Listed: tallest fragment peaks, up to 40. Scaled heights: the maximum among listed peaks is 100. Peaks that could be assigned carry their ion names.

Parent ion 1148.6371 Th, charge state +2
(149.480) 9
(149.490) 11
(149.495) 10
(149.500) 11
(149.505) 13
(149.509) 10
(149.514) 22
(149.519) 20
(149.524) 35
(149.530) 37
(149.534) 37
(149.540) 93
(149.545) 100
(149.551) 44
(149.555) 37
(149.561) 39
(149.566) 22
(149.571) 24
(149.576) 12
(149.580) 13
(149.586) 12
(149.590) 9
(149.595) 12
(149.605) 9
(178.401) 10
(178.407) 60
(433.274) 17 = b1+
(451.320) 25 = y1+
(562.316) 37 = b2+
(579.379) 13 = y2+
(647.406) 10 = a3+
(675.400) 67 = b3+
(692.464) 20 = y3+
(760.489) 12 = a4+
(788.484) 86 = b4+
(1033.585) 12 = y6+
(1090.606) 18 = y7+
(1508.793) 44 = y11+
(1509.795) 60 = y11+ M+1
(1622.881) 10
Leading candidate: (tmtpro)-QELLPSSFGPEDLQK(tmtpro) (near certain)
Modified residues: a TMTpro tag on the N-terminus and a TMTpro tag on K15; Calculated mass: 2295.2608 Da; Precursor mass error: -0.5 ppm; Backbone bonds with an ion: 9 of 14; Taxon: Homo sapiens

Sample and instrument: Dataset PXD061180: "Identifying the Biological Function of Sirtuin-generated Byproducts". Sample: Homo sapiens. Proteins were digested with trypsin. Fragment spectra were generated by HCD and measured on Orbitrap Fusion Lumos.